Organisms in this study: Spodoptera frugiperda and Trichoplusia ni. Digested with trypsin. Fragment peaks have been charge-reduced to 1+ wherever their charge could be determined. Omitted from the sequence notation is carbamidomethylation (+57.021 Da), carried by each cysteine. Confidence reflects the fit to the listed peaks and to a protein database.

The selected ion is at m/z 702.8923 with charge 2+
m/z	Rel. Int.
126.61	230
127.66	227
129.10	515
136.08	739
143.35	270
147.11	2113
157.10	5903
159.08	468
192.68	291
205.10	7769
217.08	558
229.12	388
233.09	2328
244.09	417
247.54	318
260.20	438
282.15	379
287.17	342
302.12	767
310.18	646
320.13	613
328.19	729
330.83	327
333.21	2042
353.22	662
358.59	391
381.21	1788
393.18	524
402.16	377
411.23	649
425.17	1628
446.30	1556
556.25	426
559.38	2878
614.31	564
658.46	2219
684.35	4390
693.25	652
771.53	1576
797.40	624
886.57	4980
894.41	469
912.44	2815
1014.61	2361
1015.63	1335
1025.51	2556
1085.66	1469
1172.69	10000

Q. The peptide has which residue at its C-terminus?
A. Lysine, written K.

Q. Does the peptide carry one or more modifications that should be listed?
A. No, there is none to report.

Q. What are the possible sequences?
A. TMSAQDLVLLSVK - confident

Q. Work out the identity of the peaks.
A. y11 = 1172.69 | a2 = 205.10 | y8 = 886.57 | y5 = 559.38 | b2 = 233.09 | y6 = 658.46 | y1 = 147.11 | y3 = 333.21 | y7 = 771.53 | y4 = 446.30 | y10 = 1085.66 | b3-H2O = 302.12 | int(DLV) = 328.19 | b3 = 320.13 | y1-H2O = 129.10 | int(SA) = 159.08 | int(QD) = 244.09

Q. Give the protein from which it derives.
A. AP-3 complex subunit beta (LOC113493788, A0A7E5VH10, Trichoplusia ni), residues 1003 to 1015.

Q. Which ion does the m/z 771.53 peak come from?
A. m/z 771.53 corresponds to y7, i.e. the last 7 residues (LVLLSVK), charge 1+.